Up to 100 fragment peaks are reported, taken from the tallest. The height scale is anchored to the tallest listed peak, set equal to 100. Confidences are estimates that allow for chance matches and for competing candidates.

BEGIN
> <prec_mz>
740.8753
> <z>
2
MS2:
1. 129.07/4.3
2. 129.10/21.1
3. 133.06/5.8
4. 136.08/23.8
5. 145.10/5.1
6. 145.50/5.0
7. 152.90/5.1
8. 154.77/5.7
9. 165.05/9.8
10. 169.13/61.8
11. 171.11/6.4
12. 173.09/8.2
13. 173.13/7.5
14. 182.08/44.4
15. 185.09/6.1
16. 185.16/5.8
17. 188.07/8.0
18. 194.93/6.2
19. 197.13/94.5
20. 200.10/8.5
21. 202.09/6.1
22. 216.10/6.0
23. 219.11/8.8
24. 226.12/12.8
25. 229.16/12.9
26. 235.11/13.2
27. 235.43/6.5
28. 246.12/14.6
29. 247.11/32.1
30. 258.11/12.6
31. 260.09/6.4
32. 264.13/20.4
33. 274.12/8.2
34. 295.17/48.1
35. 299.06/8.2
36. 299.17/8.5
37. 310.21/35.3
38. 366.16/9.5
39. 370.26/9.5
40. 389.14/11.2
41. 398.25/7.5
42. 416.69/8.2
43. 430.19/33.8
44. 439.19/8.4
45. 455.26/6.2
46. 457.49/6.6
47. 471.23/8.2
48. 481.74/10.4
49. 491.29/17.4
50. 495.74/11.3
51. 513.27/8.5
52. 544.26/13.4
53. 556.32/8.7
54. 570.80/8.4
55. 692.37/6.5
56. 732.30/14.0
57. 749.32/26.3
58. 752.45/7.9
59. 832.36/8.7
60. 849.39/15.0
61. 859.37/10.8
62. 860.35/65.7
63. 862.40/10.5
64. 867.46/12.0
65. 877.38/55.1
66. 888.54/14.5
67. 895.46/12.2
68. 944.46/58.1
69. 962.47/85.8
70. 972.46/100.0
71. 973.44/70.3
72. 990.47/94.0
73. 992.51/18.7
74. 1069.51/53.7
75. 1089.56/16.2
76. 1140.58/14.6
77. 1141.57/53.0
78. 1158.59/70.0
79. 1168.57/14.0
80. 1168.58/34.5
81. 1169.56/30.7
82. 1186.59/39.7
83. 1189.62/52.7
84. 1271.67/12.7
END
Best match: QYDADRQIPVLY
P(correct): 99%
Precursor mass error: +0.2 ppm
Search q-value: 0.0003
Species: Caenorhabditis elegans
Precursor neutral mass: 1479.736 Da
Peak assignments:
182.08,y1 +Y
295.17,y2 +L
491.29,y4 +PV
888.54,y7 +RQI
1189.62,y10 +DAD
749.32,b6
877.38,b7 +Q
439.19,b7++
990.47,b8 +I
495.74,b8++
544.26,b9++ +P
1186.59,b10 +V
274.12,b2-H2O
389.14,b3-H2O
732.30,b6-NH3
366.16,b6-H2O++
859.37,b7-H2O
860.35,b7-NH3
430.19,b7-H2O++
972.46,b8-H2O
973.44,b8-NH3
1069.51,b9-H2O
1168.58,b10-H2O
1169.56,b10-NH3
264.13,a2
849.39,a7
962.47,a8
1158.59,a10
169.13,internal PV-CO
197.13,internal PV
310.21,internal IPV
398.25,internal RQI
471.23,internal ADRQ
136.08,imm Y

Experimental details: The sample was obtained from Caenorhabditis elegans. The sample: strain: syp-4::ha(ie29); gfp::cosa-1(meIs8); genotype: HA-tagged SYP-4, GFP-tagged COSA-1; material: meiotic nuclei from germline; time: young adult (48 hours after L1); medium: peptone-enriched nematode growth medium with E. coli OP50; treatment: bait: anti-HA antibody (SYP-4::HA); extract: anti-HA immunoprecipitation, in-gel digestion. The protease used was chymotrypsin.